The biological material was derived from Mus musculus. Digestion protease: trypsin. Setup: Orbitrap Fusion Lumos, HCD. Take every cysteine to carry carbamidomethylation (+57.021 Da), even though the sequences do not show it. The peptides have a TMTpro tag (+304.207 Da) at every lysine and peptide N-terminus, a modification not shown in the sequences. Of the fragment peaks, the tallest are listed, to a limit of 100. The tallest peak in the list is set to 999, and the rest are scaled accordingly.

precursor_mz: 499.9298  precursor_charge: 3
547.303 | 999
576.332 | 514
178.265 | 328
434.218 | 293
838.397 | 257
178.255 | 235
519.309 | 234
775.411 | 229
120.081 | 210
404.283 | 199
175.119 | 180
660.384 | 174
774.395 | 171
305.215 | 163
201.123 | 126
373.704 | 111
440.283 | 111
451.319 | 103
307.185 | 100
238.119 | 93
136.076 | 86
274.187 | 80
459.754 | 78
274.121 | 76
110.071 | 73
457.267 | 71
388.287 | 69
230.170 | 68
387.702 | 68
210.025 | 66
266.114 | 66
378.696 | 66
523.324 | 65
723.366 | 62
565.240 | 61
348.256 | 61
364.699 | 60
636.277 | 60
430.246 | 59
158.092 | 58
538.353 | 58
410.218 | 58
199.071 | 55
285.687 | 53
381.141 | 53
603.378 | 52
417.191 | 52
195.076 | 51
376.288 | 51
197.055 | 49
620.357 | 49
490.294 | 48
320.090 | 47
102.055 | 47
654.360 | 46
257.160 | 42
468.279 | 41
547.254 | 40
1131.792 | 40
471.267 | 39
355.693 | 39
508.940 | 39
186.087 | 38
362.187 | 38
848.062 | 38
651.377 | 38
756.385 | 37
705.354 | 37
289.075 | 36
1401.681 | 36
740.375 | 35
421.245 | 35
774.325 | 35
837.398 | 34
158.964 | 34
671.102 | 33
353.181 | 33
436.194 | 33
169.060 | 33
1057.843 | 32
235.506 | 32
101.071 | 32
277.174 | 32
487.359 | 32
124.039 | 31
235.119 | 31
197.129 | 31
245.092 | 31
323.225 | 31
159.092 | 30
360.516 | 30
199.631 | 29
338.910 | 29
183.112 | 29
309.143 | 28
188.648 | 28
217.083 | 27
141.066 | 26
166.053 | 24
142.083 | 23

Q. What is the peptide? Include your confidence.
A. {"VDGM(ox)DILCVR": 0.99}

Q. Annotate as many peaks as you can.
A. 158.09 y1-17, 175.12 y1, 257.16 y2-17, 274.12 LC internal, 274.19 y2, 305.22 cleaved tag, 320.09 DGM(ox) internal, 376.29 a1, 404.28 b1, 417.19 y3-17, 434.22 y3, 519.31 b2, 547.30 y4, 576.33 b3, 660.38 y5, 705.35 b4-18, 723.37 b4, 774.40 b5-64, 775.41 y6, 838.40 b5

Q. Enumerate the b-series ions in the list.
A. b1, b2, b3, b4 and b5.

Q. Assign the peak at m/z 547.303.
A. The signal at m/z 547.303 is annotated y4: the last 4 residues (LCVR), charge 1+.

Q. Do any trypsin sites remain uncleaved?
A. None were missed.